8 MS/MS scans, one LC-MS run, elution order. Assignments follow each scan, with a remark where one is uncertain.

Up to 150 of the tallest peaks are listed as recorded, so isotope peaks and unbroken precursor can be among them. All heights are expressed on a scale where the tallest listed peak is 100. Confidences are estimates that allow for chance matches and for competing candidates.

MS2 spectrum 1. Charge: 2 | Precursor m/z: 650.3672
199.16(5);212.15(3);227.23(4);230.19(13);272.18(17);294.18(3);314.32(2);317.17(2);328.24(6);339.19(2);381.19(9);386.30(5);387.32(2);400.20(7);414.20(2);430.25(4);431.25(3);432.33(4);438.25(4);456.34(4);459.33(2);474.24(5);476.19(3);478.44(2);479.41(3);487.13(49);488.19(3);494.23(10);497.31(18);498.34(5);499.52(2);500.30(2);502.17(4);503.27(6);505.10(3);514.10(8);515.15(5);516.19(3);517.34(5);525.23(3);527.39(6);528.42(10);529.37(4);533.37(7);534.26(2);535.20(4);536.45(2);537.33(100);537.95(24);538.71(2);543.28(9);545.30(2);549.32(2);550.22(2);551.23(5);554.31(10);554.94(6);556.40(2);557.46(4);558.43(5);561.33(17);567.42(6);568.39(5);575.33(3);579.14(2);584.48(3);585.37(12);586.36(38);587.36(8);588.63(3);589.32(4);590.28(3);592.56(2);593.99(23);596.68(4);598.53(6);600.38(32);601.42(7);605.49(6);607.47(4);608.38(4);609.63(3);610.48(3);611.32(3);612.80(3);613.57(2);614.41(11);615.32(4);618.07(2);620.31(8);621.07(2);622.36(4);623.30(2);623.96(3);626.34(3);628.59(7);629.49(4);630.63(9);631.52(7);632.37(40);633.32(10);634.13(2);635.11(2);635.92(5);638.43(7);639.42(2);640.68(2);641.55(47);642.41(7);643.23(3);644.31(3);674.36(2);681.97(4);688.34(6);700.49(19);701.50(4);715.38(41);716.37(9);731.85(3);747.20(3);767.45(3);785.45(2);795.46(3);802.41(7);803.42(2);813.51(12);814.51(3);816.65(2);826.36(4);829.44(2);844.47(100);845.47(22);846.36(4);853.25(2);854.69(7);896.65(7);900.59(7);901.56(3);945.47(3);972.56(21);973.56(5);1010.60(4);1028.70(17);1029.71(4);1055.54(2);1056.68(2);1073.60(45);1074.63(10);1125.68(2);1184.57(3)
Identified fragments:
m/z 272.18: y2 +PR
m/z 400.20: y3 +Q
m/z 600.38: y5 +IS
m/z 715.38: y6 +N[+0.9840]
m/z 844.47: y7 +E
m/z 972.56: y8 +K
m/z 1073.60: y9 +T
m/z 537.33: y9++
m/z 593.99: y10++ +I
m/z 227.23: b2 +II
m/z 328.24: b3 +T
m/z 456.34: b4 +K
m/z 585.37: b5 +E
m/z 700.49: b6 +N[+0.9840]
m/z 813.51: b7 +I
m/z 900.59: b8 +S
m/z 1028.70: b9 +Q
m/z 1125.68: b10 +P
m/z 1055.54: y9-H2O
m/z 528.42: y9-H2O++
m/z 567.42: b5-H2O
m/z 795.46: b7-H2O
m/z 1010.60: b9-H2O
m/z 487.13: y8++ or y4
m/z 641.55: p-H2O++
m/z 601.42: y5 13C
m/z 701.50: b6 13C
m/z 716.37: y6 13C
m/z 814.51: b7 13C
m/z 845.47: y7 13C
m/z 901.56: b8 13C
m/z 973.56: y8 13C
m/z 1029.71: b9 13C
m/z 1074.63: y9 13C
Proposed peptide: IITKEN[+0.9840]ISQPR (secure)
PTMs: deamidation on N6
Intensity explained: 52%
Bonds covered: 10 of 10
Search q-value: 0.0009
Species: Homo sapiens

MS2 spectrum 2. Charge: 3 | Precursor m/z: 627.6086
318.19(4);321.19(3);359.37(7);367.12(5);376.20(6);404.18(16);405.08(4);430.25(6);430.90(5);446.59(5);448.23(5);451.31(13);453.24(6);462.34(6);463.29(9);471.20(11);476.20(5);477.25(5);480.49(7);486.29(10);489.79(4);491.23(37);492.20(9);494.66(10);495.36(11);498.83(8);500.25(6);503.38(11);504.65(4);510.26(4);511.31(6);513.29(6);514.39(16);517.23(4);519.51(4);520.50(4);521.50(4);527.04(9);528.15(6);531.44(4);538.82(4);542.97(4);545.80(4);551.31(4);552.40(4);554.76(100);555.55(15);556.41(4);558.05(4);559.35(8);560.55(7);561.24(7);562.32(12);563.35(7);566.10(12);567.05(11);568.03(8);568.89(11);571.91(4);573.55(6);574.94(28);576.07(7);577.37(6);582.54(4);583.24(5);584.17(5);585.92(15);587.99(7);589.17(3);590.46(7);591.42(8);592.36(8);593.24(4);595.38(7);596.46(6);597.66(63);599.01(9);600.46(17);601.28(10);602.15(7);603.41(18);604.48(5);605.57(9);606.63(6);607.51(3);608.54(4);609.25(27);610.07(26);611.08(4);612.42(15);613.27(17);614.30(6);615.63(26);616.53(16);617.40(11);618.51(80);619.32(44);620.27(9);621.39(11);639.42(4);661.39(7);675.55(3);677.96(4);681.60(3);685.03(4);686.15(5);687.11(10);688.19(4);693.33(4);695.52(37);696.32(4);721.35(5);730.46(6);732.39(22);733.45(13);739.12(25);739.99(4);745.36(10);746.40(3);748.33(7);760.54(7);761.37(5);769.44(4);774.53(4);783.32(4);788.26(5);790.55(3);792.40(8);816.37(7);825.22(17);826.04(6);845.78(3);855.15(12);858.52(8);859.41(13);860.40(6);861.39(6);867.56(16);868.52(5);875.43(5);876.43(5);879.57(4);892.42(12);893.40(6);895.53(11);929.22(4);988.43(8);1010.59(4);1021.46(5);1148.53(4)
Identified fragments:
m/z 404.18: y3 +PC[+57.0215]K
m/z 491.23: y4 +S
m/z 619.32: y5 +Q
m/z 732.39: y6 +L
m/z 892.42: y7 +C[+57.0215]
m/z 1021.46: y8 +E
m/z 825.22: y13++
m/z 517.23: b4
m/z 745.36: b6 +DI
m/z 859.41: b7 +N
m/z 988.43: b8 +E
m/z 494.66: b8++
m/z 1148.53: b9 +C[+57.0215]
m/z 574.94: b9++
m/z 695.52: b11++ +LQ
m/z 739.12: b12++ +S
m/z 867.56: b14++ +PC[+57.0215]
m/z 621.39: p-H2O+++
m/z 405.08: y3 13C
m/z 492.20: y4 13C
m/z 620.27: y5 13C
m/z 733.45: y6 13C
m/z 746.40: b6 13C
m/z 860.40: b7 13C
m/z 893.40: y7 13C
Proposed peptide: AC[+57.0215]ERDINEC[+57.0215]LQSPC[+57.0215]K with an M+1 precursor (secure)
PTMs: carbamidomethylation on C2, carbamidomethylation on C9 and carbamidomethylation on C14
Intensity explained: 25%
Bonds covered: 10 of 14
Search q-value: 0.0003
Species: Homo sapiens

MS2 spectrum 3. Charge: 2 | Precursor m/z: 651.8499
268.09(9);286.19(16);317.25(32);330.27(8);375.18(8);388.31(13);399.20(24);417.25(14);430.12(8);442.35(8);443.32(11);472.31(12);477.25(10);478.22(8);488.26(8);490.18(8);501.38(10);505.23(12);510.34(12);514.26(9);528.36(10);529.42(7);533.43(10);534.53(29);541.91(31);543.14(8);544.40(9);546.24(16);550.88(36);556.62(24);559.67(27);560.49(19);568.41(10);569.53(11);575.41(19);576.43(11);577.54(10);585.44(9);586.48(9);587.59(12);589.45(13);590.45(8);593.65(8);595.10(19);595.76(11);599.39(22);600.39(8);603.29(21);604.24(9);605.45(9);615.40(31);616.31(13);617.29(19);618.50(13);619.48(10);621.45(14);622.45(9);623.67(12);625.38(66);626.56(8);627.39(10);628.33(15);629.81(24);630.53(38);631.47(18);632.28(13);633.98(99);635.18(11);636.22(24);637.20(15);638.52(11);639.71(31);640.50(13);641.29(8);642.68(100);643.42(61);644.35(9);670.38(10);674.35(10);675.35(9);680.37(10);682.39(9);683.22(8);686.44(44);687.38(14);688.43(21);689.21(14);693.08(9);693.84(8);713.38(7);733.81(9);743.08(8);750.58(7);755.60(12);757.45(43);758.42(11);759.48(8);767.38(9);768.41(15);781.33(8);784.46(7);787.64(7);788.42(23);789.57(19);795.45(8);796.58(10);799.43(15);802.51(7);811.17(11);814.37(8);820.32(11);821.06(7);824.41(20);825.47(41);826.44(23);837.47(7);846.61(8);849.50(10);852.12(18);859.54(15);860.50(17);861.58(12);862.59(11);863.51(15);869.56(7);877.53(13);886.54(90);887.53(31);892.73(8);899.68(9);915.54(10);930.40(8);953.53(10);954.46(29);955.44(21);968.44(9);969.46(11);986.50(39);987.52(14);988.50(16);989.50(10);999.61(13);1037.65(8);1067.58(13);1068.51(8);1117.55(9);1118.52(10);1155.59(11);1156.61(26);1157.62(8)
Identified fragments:
m/z 317.25: y3 +GLK
m/z 388.31: y4 +A
m/z 501.38: y5 +L
m/z 615.40: y6 +N
m/z 686.44: y7 +A
m/z 757.45: y8 +A
m/z 886.54: y9 +E
m/z 999.61: y10 +I
m/z 550.88: y11++ +T
m/z 417.25: b4
m/z 546.24: b5 +E
m/z 617.29: b6 +A
m/z 688.43: b7 +A
m/z 802.51: b8 +N
m/z 915.54: b9 +L
m/z 986.50: b10 +A
m/z 1156.61: b12 +GL
m/z 869.56: y9-NH3
m/z 286.19: b3-H2O
m/z 399.20: b4-H2O
m/z 784.46: b8-H2O
m/z 968.44: b10-H2O
m/z 969.46: b10-NH3
m/z 642.68: p-H2O++
m/z 616.31: y6 13C
m/z 687.38: y7 13C
m/z 758.42: y8 13C
m/z 887.53: y9 13C
m/z 987.52: b10 13C
m/z 1157.62: b12 13C
Proposed peptide: N[+0.9840]STIEAANLAGLK (secure)
PTMs: deamidation on N1
Intensity explained: 30%
Bonds covered: 10 of 12
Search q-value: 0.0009
Species: Homo sapiens

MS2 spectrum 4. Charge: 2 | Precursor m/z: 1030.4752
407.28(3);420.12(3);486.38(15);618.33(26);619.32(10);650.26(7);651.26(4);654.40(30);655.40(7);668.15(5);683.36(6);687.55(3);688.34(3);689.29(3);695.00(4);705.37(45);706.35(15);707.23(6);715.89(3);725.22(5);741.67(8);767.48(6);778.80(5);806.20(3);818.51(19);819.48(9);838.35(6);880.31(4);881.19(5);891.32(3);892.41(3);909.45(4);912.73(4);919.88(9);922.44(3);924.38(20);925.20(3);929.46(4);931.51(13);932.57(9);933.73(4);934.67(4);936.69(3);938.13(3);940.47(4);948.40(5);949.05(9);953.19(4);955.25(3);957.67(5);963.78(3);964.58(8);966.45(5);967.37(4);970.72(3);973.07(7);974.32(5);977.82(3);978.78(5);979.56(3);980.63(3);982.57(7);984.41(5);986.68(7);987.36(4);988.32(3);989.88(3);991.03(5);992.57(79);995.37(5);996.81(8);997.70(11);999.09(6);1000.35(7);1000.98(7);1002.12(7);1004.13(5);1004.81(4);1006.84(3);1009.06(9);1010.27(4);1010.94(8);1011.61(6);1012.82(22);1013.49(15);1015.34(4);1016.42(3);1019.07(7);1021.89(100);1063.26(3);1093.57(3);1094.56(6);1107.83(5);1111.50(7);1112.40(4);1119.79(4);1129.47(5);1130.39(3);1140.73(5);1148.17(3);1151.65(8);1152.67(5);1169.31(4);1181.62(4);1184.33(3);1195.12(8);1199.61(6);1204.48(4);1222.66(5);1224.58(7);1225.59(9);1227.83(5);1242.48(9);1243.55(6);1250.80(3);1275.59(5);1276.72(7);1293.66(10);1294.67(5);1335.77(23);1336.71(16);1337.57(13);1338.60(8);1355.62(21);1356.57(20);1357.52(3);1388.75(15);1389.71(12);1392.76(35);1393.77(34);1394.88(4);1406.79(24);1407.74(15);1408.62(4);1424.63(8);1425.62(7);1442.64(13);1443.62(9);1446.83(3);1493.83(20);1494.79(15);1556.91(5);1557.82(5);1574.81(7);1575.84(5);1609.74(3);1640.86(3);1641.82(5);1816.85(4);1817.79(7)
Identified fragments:
m/z 407.28: y3 +YPK
m/z 618.33: y5 +PN
m/z 705.37: y6 +S
m/z 818.51: y7 +I
m/z 931.51: y8 +I
m/z 1094.56: y9 +Y
m/z 1151.65: y10 +G
m/z 1335.77: y12 +PS
m/z 1392.76: y13 +G
m/z 1493.83: y14 +T
m/z 1640.86: y15 +F
m/z 420.12: b4
m/z 725.22: b7 +FTG
m/z 909.45: b9 +PS
m/z 966.45: b10 +G
m/z 1129.47: b11 +Y
m/z 1242.48: b12 +I
m/z 1355.62: b13 +I
m/z 1442.64: b14 +S
m/z 1816.85: b17 +PNY
m/z 650.26: b6-H2O
m/z 891.32: b9-H2O
m/z 892.41: b9-NH3
m/z 948.40: b10-H2O
m/z 1111.50: b11-H2O
m/z 1224.58: b12-H2O
m/z 1225.59: b12-NH3
m/z 1424.63: b14-H2O
m/z 1021.89: p-H2O++
m/z 619.32: y5 13C
m/z 706.35: y6 13C
m/z 819.48: y7 13C
m/z 932.57: y8 13C
m/z 967.37: b10 13C
m/z 1130.39: b11 13C
m/z 1152.67: y10 13C
m/z 1243.55: b12 13C
m/z 1336.71: y12 13C
m/z 1356.57: b13 13C
m/z 1393.77: y13 13C
m/z 1443.62: b14 13C
m/z 1494.79: y14 13C
Proposed peptide: C[+57.0215]GSN[+0.9840]FTGPSGYIISPNYPK (probable)
PTMs: carbamidomethylation on C1 and deamidation on N4
Intensity explained: 44%
Bonds covered: 12 of 18
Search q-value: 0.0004
Species: Homo sapiens

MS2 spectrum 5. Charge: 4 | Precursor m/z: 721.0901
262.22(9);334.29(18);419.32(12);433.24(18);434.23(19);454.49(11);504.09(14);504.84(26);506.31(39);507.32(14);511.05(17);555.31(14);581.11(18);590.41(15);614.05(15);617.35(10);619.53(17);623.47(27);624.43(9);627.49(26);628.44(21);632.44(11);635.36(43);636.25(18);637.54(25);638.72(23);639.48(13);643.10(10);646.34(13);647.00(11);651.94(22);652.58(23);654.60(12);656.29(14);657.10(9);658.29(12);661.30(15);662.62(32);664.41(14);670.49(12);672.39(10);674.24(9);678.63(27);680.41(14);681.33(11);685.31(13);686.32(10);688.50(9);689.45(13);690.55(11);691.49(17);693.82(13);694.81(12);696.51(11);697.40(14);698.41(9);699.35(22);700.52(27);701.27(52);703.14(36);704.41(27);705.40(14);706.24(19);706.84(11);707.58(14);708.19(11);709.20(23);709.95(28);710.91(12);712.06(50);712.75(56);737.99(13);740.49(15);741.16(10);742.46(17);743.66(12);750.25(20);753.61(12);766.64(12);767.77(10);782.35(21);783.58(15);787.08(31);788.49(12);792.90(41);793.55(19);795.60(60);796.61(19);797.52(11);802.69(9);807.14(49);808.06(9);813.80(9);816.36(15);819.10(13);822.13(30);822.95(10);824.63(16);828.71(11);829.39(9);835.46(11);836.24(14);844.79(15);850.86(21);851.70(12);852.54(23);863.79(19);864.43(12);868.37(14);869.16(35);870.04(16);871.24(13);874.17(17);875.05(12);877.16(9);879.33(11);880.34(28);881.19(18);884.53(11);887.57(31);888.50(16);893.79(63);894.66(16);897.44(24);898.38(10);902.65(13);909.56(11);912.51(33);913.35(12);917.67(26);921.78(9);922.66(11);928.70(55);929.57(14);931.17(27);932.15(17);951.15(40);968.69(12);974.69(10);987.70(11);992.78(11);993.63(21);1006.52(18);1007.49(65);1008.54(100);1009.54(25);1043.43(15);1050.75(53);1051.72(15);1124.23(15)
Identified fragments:
m/z 419.32: y5
m/z 506.31: y6 +S
m/z 635.36: y7 +E
m/z 782.35: y8 +F
m/z 897.44: y9 +D
m/z 699.35: y14++
m/z 742.46: b6
m/z 1006.52: b8 +TY
m/z 928.70: b16++
m/z 662.62: b17+++ +E
m/z 1050.75: b18++ +D
m/z 1124.23: b19++ +F
m/z 792.90: b20+++ +E
m/z 893.79: b24+++
m/z 912.51: b25+++ +G
m/z 507.32: y6 13C
m/z 636.25: y7 13C
m/z 898.38: y9 13C
Proposed peptide: LEKEIETYHN[+0.9840]LLEGGQEDFESSGAGK (favoured); LEKEIETYHNLLEGGQ[+0.9840]EDFESSGAGK (outside chance)
Too few site-determining ions to place the modification firmly.
Species: Homo sapiens

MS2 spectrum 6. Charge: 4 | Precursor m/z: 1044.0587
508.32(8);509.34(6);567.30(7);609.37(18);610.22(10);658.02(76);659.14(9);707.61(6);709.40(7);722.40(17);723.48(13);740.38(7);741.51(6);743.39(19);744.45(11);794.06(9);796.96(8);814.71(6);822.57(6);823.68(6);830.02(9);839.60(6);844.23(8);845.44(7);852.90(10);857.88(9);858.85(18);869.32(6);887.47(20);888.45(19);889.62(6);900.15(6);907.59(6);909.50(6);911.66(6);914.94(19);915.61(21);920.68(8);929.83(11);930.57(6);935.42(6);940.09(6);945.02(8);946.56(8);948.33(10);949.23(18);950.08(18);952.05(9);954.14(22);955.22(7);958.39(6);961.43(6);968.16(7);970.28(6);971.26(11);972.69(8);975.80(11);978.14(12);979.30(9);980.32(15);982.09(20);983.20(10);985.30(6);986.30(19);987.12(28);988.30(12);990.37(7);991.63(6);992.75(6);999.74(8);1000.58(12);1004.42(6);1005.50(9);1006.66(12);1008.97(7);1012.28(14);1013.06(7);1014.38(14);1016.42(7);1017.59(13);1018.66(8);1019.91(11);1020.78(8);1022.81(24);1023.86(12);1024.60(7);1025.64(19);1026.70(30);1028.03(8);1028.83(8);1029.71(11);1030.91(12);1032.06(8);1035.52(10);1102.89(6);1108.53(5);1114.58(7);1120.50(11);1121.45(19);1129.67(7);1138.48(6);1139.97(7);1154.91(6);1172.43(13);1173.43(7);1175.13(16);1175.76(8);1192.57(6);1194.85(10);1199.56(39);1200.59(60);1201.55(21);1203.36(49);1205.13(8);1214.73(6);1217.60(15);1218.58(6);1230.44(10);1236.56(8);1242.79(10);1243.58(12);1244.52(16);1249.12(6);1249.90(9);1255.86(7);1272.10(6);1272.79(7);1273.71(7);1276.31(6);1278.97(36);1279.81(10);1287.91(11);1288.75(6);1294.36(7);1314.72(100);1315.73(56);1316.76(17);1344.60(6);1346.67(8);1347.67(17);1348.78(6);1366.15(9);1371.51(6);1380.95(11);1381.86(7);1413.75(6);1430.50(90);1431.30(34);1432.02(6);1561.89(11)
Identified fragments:
m/z 709.40: y6
m/z 1120.50: y10
m/z 1217.60: y11 +P
m/z 1314.72: y12 +P
m/z 658.02: y12++
m/z 1413.75: y13 +V
m/z 1294.36: y24++
m/z 1203.36: y34+++
m/z 567.30: b5
m/z 822.57: b8 +PSA
m/z 1273.71: b12
m/z 794.06: b15++ +VTL
m/z 1121.45: b22++
m/z 1194.85: b23++ +F
m/z 1244.52: b24++ +V
m/z 1287.91: b25++ +S
m/z 1380.95: b26++ +W
m/z 1430.50: b27++ +V
m/z 1005.50: y9-H2O
m/z 1200.59: y11-NH3
m/z 1278.97: y36+++ or b25-H2O++
m/z 1201.55: y11-NH3 13C
m/z 1218.58: y11 13C
m/z 1315.73: y12 13C
Proposed peptide: LPEKVPSAPPQEVTLKPGN[+0.9840]GTVFVSWVPPPAENHNGIIR (favoured)

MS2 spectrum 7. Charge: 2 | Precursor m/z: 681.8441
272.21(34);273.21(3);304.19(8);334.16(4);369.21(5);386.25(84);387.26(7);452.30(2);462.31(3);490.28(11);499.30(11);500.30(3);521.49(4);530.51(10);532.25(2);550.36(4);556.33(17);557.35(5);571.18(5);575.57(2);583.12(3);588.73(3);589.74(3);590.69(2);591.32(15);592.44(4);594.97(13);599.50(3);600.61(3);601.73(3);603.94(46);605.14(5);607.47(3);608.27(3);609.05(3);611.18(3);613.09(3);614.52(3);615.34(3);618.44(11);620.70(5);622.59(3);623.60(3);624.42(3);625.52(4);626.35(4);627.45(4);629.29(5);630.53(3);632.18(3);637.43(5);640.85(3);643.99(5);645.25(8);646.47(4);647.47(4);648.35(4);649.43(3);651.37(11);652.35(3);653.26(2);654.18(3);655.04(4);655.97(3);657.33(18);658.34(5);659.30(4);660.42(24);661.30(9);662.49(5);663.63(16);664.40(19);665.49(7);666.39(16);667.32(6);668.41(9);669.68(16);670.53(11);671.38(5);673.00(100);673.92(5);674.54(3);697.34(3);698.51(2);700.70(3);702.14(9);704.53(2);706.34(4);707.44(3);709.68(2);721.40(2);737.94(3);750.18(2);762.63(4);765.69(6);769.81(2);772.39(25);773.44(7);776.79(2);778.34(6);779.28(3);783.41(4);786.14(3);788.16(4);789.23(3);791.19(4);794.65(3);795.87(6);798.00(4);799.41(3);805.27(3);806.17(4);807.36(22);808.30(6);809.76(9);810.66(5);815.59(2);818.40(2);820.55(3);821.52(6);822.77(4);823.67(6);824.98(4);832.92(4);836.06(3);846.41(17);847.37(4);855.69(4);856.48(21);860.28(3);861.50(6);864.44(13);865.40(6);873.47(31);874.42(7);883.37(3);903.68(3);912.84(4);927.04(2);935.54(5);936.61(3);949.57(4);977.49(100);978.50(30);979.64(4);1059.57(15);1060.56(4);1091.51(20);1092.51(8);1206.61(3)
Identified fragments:
m/z 272.21: y2 +PR
m/z 386.25: y3 +N
m/z 499.30: y4 +I
m/z 556.33: y5 +G
m/z 657.33: y6 +T
m/z 772.39: y7 +D
m/z 873.47: y8 +T
m/z 1059.57: y9 +W
m/z 530.51: y9++
m/z 1206.61: y10 +F
m/z 603.94: y10++
m/z 304.19: b2 +[+43.0058]-LF
m/z 490.28: b3 +W
m/z 591.32: b4 +T
m/z 706.34: b5 +D
m/z 807.36: b6 +T
m/z 864.44: b7 +G
m/z 977.49: b8 +I
m/z 1091.51: b9 +N
m/z 369.21: y3-NH3
m/z 856.48: y8-NH3
m/z 846.41: b7-H2O
m/z 462.31: a3
m/z 673.00: p-H2O++
m/z 387.26: y3 13C
m/z 500.30: y4 13C
m/z 557.35: y5 13C
m/z 592.44: b4 13C
m/z 658.34: y6 13C
m/z 773.44: y7 13C
m/z 808.30: b6 13C
m/z 847.37: b7-H2O 13C
m/z 865.40: b7 13C
m/z 874.42: y8 13C
m/z 978.50: b8 13C
m/z 1060.56: y9 13C
m/z 1092.51: b9 13C
Proposed peptide: [+43.0058]-LFWTDTGINPR (probable)
PTMs: carbamylation on the N-terminus
Intensity explained: 58%
Bonds covered: 9 of 10
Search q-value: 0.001
Species: Homo sapiens

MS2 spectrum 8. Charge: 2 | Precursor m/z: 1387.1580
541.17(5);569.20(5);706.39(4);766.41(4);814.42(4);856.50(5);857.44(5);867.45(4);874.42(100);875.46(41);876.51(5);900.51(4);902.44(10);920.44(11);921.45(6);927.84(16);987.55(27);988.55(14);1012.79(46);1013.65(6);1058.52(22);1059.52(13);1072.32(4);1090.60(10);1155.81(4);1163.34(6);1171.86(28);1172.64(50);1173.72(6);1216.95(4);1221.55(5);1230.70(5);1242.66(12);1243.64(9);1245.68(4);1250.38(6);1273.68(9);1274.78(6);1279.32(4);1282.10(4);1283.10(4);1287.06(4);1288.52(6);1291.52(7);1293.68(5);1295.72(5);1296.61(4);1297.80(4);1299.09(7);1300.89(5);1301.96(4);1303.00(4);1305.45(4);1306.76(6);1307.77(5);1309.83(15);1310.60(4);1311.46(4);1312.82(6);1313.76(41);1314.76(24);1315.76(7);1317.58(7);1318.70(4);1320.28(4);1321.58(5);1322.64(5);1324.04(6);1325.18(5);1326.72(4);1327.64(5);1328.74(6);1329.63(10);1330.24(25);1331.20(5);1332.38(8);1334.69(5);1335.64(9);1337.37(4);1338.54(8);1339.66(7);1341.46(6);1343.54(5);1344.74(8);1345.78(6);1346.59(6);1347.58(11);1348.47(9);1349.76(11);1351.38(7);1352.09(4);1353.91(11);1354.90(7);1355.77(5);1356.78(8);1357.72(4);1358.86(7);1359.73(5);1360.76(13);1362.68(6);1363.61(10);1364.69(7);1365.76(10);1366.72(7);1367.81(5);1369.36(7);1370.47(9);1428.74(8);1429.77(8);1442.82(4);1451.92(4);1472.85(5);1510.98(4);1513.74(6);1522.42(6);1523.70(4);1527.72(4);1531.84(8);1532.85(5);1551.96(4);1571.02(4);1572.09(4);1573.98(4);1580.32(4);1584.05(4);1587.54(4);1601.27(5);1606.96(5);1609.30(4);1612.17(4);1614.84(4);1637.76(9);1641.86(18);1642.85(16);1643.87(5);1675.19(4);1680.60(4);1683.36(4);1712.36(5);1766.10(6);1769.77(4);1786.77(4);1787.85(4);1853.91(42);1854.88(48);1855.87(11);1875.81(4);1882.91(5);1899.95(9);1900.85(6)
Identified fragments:
m/z 569.20: y5
m/z 706.39: y6 +H
m/z 874.42: y8 +PA
m/z 987.55: y9 +L
m/z 1058.52: y10 +A
m/z 1242.66: y12 +AL
m/z 1313.76: y13 +A
m/z 1428.74: y14 +D
m/z 1527.72: y15 +V
m/z 1642.85: y16 +N[+0.9840]
m/z 1854.88: y18 +PD
m/z 927.84: y18++
m/z 1012.79: y20++ +GI
m/z 1172.64: y23++ +GFD
m/z 1273.68: y25++ +SD
m/z 1330.24: y26++ +I
m/z 1786.77: b18
m/z 1899.95: b19 +L
m/z 1295.72: y13-H2O
m/z 902.44: b9-NH3
m/z 1327.64: b13-H2O
m/z 1513.74: b15-H2O
m/z 1769.77: b18-NH3
m/z 1882.91: b19-NH3
m/z 875.46: y8 13C
m/z 988.55: y9 13C
m/z 1059.52: y10 13C
m/z 1243.64: y12 13C
m/z 1314.76: y13 13C
m/z 1429.77: y14 13C
m/z 1643.87: y16 13C
m/z 1787.85: b18 13C
m/z 1855.87: y18 13C
m/z 1900.85: b19 13C
Proposed peptide: NISDGFDGIPDN[+0.9840]VDAALALPAHSYSGR (outside chance); N[+0.9840]ISDGFDGIPDNVDAALALPAHSYSGR (outside chance)
Too few site-determining ions to place the modification firmly.

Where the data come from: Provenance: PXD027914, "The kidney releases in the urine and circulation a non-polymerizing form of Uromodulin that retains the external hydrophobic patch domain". The biological material was derived from Homo sapiens. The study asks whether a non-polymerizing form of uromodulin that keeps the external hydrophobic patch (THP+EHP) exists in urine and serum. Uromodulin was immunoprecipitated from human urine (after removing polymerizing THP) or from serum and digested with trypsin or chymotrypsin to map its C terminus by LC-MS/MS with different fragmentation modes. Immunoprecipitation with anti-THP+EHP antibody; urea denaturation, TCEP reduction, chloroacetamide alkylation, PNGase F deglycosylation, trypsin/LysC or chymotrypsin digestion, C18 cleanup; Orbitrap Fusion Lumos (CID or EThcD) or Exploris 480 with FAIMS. Experimental condition: method: Orbitrap Fusion Lumos, trypsin digest, CID. Enzyme used for proteolysis: trypsin. Fragmentation type: CID. Expect fragment mass errors of up to 0.5 m/z.